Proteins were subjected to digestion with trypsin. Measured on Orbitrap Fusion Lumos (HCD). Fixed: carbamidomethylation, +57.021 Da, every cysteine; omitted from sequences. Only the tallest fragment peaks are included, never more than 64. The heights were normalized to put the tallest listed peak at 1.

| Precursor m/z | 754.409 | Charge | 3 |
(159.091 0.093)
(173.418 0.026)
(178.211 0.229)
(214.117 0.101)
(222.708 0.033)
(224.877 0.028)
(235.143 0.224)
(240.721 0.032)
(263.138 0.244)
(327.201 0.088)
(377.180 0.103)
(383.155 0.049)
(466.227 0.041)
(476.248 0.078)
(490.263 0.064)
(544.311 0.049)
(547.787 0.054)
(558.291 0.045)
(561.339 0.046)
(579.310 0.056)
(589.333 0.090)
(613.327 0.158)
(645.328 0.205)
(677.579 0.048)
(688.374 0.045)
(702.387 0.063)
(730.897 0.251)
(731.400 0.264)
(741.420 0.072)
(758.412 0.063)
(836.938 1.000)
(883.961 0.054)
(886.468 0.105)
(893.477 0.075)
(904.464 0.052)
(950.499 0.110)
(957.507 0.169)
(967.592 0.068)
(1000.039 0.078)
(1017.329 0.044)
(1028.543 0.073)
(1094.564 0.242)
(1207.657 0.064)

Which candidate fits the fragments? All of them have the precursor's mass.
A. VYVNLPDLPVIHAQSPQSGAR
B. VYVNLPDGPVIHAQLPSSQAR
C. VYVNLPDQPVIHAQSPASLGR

B. Tally of matched b and y ions: 8 for A, 17 for B and 10 for C.

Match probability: 99%
Ion assignments: 214.117 is internal VN | 235.143 is a2 | 263.138 is b2 | 327.201 is internal VNL | 377.180 is internal YVN | 466.227 is internal PDGPV | 476.248 is b4 | 490.263 is internal YVNL | 547.787 is y10++ | 561.339 is a5 | 579.310 is internal PDGPVI | 589.333 is b5 | 645.328 is y6 | 688.374 is b13++ | 702.387 is y13++ | 730.897 is y14++ | 731.400 is y14++ iso1 | 758.412 is y7 | 836.938 is y16++ | 886.468 is y8 | 893.477 is y17++ | 950.499 is y18++ | 957.507 is y9 | 1000.039 is y19++ | 1094.564 is y10 | 1207.657 is y11